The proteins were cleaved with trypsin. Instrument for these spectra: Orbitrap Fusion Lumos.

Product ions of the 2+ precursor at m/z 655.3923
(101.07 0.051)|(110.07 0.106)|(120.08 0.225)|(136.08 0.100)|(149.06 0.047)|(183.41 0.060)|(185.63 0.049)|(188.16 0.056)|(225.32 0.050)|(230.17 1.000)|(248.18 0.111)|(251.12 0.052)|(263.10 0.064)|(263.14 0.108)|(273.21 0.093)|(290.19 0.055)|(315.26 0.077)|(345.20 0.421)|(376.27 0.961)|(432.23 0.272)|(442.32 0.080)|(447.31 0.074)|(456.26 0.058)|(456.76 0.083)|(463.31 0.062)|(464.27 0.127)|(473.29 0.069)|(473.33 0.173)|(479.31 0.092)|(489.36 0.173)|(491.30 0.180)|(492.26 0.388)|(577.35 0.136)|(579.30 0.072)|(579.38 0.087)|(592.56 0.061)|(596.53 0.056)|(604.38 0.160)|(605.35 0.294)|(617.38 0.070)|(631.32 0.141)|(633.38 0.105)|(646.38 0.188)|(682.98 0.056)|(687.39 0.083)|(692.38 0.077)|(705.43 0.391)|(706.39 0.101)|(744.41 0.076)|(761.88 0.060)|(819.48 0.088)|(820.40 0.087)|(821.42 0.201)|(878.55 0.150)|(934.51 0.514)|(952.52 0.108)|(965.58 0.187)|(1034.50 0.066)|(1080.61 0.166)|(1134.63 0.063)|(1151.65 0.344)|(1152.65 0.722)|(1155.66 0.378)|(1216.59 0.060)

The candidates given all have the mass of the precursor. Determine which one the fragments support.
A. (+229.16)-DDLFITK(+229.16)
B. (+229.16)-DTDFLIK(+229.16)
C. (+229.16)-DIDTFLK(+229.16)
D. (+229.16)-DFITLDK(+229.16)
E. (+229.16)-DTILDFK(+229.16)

Selected: D, (+229.16)-DFITLDK(+229.16). How many b and y ions does each candidate match? 4 for A, 6 for B, 6 for C, 11 for D and 4 for E.

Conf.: highly likely
Ion assignments: 120.08: imm F | 230.17: tag ion | 345.20: b1 | 376.27: y1 | 464.27: a2 | 473.29: y2-H2O | 491.30: y2 | 492.26: b2 | 577.35: a3 | 604.38: y3 | 605.35: b3 | 646.38: prec-H2O²⁺ | 705.43: y4 | 706.39: b4 | 819.48: b5 | 934.51: b6 | 965.58: y6